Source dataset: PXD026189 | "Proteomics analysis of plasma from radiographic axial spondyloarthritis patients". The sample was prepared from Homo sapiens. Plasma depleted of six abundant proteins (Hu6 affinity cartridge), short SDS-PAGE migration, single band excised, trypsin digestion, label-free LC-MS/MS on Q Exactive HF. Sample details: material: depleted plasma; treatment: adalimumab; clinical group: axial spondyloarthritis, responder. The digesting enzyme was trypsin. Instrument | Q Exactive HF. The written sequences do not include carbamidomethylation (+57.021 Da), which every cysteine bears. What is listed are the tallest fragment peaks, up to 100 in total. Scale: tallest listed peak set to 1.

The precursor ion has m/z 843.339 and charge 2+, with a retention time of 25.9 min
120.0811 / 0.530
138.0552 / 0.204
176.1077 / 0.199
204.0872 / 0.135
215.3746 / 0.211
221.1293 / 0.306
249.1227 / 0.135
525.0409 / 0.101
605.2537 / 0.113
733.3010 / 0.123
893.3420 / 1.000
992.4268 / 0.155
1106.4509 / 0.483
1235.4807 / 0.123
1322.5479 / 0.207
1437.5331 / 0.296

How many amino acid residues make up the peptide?
Residue count: 14.

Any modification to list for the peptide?
The answer is no.

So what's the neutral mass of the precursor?
1684.663 Da, obtained as 2 × (m/z − 1.00728).

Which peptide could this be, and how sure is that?
* FTDSENVCQERDAD [99%]

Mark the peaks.
  605.2537 y(5)
  733.3010 y(6)
  893.3420 y(7)
  992.4268 y(8)
  1106.4509 y(9)
  1235.4807 y(10)
  1322.5479 y(11)
  1437.5331 y(12)
  249.1227 b(2)
  221.1293 a(2)
  120.0811 Imm-F

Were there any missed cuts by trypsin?
It contains 1, located after R11.

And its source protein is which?
Afamin (AFM, P43652), residues 333 to 346.

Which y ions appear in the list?
y5, y6, y7, y8, y9, y10, y11 and y12.

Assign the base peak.
The ion at m/z 893.3420 is y(7), corresponding to the last 7 residues (CQERDAD), charge 1+.